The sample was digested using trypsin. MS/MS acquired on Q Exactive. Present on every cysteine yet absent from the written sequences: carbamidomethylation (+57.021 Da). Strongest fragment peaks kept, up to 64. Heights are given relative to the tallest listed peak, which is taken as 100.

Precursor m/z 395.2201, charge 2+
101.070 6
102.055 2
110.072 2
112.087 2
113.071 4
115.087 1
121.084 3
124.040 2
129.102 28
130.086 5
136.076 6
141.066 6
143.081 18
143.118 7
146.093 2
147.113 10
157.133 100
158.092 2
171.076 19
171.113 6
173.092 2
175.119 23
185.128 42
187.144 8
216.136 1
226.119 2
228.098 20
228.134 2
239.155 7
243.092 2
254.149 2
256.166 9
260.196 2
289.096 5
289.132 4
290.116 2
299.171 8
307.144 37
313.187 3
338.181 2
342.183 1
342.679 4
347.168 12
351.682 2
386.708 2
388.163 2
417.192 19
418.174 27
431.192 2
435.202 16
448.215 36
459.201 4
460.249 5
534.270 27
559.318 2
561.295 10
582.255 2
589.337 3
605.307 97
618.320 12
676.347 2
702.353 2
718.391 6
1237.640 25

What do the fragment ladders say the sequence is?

The precursor ion (m/z 395.2201, charge 2+) has a neutral mass of 788.426 Da.

The y-ion series, read from the C-terminus, with a start of 19.018 (water plus a proton):
y1 147.113: +128.095 = K
y2 307.144: +160.031 = C(+57.02)
y3 435.202: +128.058 = Q
y4 534.270: +99.068 = V
y5 605.307: +71.037 = A
y6 718.391: +113.084 = L/I
From the last y ion to the intact peptide (MH+): 71.04 = A

Stepping through the b ions from the N-terminus, beginning from a proton (1.007):
b2 185.128: +184.121 = a gap (could be A + L/I, in either order)
b3 256.166: +71.038 = A

Record: peptide ALAVQCK, matched; mass 788.421 Da, calculated. The steps do not tell L from I, so the letters chosen there are not shown by the ladders.

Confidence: 90%
Ion assignments: 101.070 imm. Q; 129.102 y1-H2O; 130.086 y1-NH3; 143.118 internal-AV-CO; 147.113 y1; 157.133 a2; 171.113 internal-AV; 185.128 b2; 228.134 internal-VQ; 256.166 b3; 289.096 internal-QC; 289.132 y2-H2O; 290.116 y2-NH3; 299.171 internal-AVQ; 307.144 y2; 386.708 precursor-NH3++; 388.163 internal-VQC; 417.192 y3-H2O; 418.174 y3-NH3; 435.202 y3; 459.201 internal-AVQC; 534.270 y4; 605.307 y5; 718.391 y6